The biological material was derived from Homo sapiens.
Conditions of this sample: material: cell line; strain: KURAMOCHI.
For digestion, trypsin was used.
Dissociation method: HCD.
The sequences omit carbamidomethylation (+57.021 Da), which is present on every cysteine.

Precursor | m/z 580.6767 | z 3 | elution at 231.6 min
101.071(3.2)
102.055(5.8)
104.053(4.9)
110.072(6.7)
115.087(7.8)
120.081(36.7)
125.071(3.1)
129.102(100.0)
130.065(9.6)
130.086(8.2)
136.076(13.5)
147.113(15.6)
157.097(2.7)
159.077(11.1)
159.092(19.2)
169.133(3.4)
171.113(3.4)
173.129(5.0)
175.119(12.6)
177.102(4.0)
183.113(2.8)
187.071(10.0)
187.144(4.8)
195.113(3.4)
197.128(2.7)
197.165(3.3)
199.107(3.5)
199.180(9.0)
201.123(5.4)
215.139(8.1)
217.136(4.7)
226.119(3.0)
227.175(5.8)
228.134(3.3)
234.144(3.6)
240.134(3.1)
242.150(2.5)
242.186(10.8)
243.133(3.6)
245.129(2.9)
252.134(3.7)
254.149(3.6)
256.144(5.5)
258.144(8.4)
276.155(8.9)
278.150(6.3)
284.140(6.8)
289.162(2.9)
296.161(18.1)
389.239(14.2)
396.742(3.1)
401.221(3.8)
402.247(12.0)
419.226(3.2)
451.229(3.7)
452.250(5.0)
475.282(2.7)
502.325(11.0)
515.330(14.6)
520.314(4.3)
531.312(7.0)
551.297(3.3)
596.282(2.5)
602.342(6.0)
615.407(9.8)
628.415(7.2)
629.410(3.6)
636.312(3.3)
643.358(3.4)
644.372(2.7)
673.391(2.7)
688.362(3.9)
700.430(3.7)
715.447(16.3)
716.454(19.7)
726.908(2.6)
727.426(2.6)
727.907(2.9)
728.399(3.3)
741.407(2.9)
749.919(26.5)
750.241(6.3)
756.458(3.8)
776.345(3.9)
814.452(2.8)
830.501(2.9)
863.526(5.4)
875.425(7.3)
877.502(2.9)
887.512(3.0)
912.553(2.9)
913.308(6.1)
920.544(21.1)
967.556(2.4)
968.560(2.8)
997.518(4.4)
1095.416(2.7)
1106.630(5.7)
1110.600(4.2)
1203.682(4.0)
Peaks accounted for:
147.113	y1 +K
276.155	y2 +E
389.239	y3 +L
502.325	y4 +I
615.407	y5 +L
716.454	y6 +T
863.526	y7 +F
920.544	y8 +G
1106.630	y9 +W
1203.682	y10 +P
602.342	y10^2
749.919	y13^2 +PPT
242.186	b2 +LK
129.102	y1-H2O
130.086	y1-NH3
258.144	y2-H2O
741.407	y13-NH3^2
520.314	b5-NH3
278.150	int(PPT-H2O)
296.161	int(PPT)
419.226	int(GFTL)
636.312	int(PPTPWG)
102.055	imm. E
120.081	imm. F
159.092	imm. W
Possible identities:
1) LKPPTPWGFTLILEK 0.99
Elemental formula: C86H134N18O20
Error: +3.5 ppm
Cleavages seen: 11 of 14
Source protein: Arf-GAP with Rho-GAP domain, ANK repeat and PH domain-containing protein 3 (ARAP3, Q8WWN8)
Protein positions: 1286-1300